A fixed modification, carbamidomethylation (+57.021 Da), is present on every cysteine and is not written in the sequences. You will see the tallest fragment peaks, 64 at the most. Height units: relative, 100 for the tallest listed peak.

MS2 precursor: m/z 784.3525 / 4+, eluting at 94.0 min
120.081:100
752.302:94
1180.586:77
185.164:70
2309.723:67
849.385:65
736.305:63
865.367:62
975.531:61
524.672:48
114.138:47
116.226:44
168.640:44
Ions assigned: 736.305 (y6) | 849.385 (y7 +L) | 120.081 (Imm-F)
ID: M(ox)FFDAELSQM(ox)QTHVSDTSVVLSMDNNR
P(correct): 60%
Neutral mass: 3133.381 Da

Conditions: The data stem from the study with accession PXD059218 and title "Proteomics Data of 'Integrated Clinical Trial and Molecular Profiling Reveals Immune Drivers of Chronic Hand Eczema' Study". The material is from Homo sapiens. Experimental condition: material: skin. Proteolytic enzyme: trypsin. Run on Orbitrap Exploris 480, fragmented with HCD.